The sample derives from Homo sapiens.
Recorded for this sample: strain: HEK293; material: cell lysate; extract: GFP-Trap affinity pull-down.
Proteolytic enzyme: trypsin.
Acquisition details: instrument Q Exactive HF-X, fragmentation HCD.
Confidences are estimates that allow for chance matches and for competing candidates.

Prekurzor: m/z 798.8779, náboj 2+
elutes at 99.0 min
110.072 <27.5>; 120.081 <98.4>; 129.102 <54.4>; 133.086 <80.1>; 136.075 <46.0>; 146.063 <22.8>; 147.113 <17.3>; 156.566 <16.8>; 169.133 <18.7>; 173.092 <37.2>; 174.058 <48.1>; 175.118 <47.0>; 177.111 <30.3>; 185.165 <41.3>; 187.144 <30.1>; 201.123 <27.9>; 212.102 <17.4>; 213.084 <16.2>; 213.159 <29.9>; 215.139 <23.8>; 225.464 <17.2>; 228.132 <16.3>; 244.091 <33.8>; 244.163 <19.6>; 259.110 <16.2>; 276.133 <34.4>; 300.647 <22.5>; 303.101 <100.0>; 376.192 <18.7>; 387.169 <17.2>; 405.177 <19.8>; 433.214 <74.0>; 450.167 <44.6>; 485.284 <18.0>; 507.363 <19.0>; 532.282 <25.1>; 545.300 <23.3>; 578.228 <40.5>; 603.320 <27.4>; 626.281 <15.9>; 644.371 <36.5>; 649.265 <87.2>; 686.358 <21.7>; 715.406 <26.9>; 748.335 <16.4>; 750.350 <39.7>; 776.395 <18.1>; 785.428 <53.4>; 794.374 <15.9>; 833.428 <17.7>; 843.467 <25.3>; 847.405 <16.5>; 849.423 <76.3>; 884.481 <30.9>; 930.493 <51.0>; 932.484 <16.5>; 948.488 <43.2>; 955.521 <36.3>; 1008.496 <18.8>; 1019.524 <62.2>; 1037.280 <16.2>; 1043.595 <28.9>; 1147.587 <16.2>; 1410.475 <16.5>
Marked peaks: 120.081 [imm(F)] | 146.063 [a1] | 174.058 [b1] | 175.118 [y1] | 228.132 [int(AVG)] | 276.133 [int(FQ)] | 303.101 [b2] | 376.192 [y4] | 405.177 [int(EFQ)] | 433.214 [y5] | 450.167 [b3] | 532.282 [y6] | 578.228 [b4] | 603.320 [y7] | 649.265 [b5] | 686.358 [y8-CH4SO] | 748.335 [b6] | 750.350 [y8] | 785.428 [y9-CH4SO] | 847.405 [b7] | 849.423 [y9] | 948.488 [y10] | 1019.524 [y11] | 1147.587 [y12]
Peptide candidates:
1. (ac)-MEFQAVVM(ox)AVGGGSR (confident)
PTMs: acetylation on the N-terminus and oxidation on M8
Molecular formula: C67H109N19O22S2
Monoisotopic mass: 1595.7436 Da
Explained intensity: 49%
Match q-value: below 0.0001
Taxon: Homo sapiens
Residues the ladder does not order: G12-S14